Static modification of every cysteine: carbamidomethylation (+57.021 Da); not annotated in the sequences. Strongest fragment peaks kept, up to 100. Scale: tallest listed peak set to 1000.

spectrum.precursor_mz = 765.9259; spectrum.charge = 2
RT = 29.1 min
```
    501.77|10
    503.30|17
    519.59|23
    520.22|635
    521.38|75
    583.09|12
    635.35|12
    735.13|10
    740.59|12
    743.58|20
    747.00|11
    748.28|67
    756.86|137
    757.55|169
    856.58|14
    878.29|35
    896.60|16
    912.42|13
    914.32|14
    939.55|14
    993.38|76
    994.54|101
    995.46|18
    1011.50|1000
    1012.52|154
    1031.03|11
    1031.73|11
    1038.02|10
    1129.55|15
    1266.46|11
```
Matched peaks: 1011.50: b10+, 520.22: y4+, 1012.52: b10+ iso1, 756.86: prec-H2O++, 994.54: b10-NH3+, 993.38: b10-H2O+, 521.38: y4+ iso1, 878.29: y7+, 995.46: b10-NH3+ iso1
First choice: QVLAAGISRDPFTR
Posterior probability: 90%
Monoisotopic mass: 1529.8314 Da
Precursor mass error: +3.8 ppm
Bonds covered: 2 of 13
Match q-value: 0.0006
Protein match: S-ribosylhomocysteine lyase (luxS, A0A2T5IN07)
Position in protein: 154-167
Stretches of unproven order: Q1-I7, S8-D10, P11-R14

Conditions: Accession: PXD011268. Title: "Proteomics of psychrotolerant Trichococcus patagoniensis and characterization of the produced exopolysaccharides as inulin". The sample analysed here came from Trichococcus patagoniensis. Sample conditions: strain: DSM 18806T; material: cells; treatment: growth at 0 °C; extract: French press lysate, in-gel tryptic digest; fraction: gel slice d. The peptides come from proteins digested with trypsin. For these measurements the instrument was LTQ Orbitrap and fragmentation was done by CID. Fragment tolerance: 0.5 m/z.